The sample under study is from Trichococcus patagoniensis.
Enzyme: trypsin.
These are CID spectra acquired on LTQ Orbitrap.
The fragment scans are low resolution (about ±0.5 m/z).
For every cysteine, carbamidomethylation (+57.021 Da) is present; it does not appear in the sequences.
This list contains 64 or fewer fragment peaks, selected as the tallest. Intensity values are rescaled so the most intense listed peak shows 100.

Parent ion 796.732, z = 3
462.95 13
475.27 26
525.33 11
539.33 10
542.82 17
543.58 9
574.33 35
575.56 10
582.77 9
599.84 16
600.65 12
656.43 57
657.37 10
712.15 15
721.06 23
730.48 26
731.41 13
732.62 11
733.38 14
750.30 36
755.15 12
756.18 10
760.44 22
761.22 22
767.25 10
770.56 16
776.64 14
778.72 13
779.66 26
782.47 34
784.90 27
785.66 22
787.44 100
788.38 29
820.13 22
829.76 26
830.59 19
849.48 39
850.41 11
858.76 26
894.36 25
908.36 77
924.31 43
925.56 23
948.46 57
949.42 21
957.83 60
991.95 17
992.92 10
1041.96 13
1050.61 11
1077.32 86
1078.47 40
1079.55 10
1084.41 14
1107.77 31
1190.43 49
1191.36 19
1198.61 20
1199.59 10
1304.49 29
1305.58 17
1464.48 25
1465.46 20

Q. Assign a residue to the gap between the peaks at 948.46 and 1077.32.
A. A gap of 128.86 fits glutamate (E), residue mass 129.04.

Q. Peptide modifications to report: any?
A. No, none.

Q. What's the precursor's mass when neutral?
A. Result 2387.174 Da; calc: (m/z − 1.00728) × 3.

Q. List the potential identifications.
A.
1. TFTREDVVEINCHGGVVSVNR: almost certain, 99%

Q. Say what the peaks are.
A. 475.27 y4, 574.33 y5, 730.48 y7, 787.44 y8, 924.31 y9, 462.95 y9++, 1084.41 y10, 542.82 y10++, 1198.61 y11, 599.84 y11++, 656.43 y12++, 721.06 y13++, 770.56 y14++, 820.13 y15++, 750.30 b6, 849.48 b7, 948.46 b8, 1077.32 b9, 539.33 b9++, 1190.43 b10, 1304.49 b11, 1464.48 b12, 829.76 b14++, 858.76 b15++, 908.36 b16++, 957.83 b17++, 1050.61 b19++, 1107.77 b20++, 991.95 b18-H2O++, 731.41 y7 isotope, 788.38 y8 isotope, 850.41 b7 isotope, 949.42 b8 isotope, 1078.47 b9 isotope, 1191.36 b10 isotope, 1199.59 y11 isotope, 1305.58 b11 isotope, 1465.46 b12 isotope

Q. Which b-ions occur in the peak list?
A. b6, b7, b8, b9, b10, b11, b12, b14, b15, b16, b17, b19 and b20.

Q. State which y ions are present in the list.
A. y4, y5, y7, y8, y9, y10, y11, y12, y13, y14 and y15.